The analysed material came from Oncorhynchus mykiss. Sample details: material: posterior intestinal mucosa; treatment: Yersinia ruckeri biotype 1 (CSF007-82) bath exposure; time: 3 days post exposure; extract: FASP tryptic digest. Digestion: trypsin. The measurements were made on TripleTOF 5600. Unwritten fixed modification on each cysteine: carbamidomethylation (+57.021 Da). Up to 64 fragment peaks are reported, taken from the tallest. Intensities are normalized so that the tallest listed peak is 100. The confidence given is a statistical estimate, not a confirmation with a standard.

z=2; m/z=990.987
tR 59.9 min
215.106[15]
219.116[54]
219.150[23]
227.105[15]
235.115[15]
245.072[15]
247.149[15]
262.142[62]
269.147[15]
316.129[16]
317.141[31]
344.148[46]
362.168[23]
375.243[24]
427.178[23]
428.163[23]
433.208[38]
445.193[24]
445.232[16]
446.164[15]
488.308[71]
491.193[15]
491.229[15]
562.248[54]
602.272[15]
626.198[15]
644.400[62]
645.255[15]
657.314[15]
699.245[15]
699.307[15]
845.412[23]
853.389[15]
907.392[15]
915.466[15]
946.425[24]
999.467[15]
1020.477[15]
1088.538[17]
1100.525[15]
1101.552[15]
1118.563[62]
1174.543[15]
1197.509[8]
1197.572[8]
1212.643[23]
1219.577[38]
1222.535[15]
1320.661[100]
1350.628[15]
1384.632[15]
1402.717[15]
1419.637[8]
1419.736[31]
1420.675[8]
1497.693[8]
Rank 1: AFVDEVTTGQECGVLLDK
Estimated probability: 99%
Alternative assignments: none
Modifications: only the fixed ones; Theoretical neutral mass: 1979.9510 Da; Share of listed intensity explained: 55%; Protein match: Alanine--tRNA ligase (AARS, A0A8C7QUX9); Protein's organism: Oncorhynchus mykiss; Order taken from the database: A1-F2, V3-D4, G9-C12, G13-V14, D17-K18
Fragment assignments: 262.142 (y2+), 488.308 (y4+), 644.400 (y6+), 1118.563 (y10+), 1219.577 (y11+), 1320.661 (y12+), 1419.736 (y13+), 219.116 (b2+), 433.208 (b4+), 562.248 (b5+), 915.466 (y8-H2O+), 1100.525 (y10-H2O+), 1101.552 (y10-NH3+), 1402.717 (y13-NH3+), 845.412 (b8-H2O+), 215.106 (internal VD), 344.148 (internal VDE), 445.193 (internal DEVT)